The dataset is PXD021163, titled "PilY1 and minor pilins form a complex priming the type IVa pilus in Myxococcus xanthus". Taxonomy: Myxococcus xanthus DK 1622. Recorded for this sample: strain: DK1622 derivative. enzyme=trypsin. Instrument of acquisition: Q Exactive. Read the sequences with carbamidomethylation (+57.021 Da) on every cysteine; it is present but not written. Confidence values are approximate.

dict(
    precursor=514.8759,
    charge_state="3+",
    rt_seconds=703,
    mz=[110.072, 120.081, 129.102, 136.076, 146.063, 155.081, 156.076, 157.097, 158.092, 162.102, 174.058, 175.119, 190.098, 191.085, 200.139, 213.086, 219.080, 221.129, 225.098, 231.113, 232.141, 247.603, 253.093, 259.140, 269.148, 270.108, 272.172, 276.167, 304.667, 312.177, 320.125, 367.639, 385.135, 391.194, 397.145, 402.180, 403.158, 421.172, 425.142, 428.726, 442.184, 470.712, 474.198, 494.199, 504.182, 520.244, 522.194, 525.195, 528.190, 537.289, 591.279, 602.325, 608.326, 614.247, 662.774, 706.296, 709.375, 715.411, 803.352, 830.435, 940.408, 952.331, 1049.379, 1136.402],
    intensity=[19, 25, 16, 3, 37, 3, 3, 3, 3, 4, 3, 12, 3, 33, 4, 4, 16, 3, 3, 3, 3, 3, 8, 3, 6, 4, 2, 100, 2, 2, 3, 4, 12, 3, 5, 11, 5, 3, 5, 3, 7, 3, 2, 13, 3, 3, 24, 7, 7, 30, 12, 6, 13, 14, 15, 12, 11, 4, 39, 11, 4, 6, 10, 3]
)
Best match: MSPGDDHPDAEDTR
Certainty: 0.99
Close rivals: none found
Modified residues: none; Theoretical neutral mass: 1541.6052 Da; Matched intensity: 58%; Bonds covered: 9 of 13; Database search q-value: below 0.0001; Residues the ladder does not order: M1-S2, G4-D6, A10-E11
Peaks accounted for: 110.072 (imm. H), 155.081 (internal-PG), 158.092 (y1-NH3+), 175.119 (y1+), 191.085 (a2+), 213.086 (internal-PD), 219.080 (b2+), 225.098 (internal-DH-CO), 253.093 (internal-DH), 259.140 (y2-NH3+), 270.108 (internal-PGD), 276.167 (y2+), 385.135 (internal-PGDD), 391.194 (y3+), 402.180 (y7++), 425.142 (internal-GDDH), 442.184 (y12+++), 470.712 (y8++), 522.194 (internal-PGDDH), 528.190 (internal-PDAED), 591.279 (y5+), 614.247 (y11++), 662.774 (y12++), 706.296 (y6+), 803.352 (y7+), 940.408 (y8+)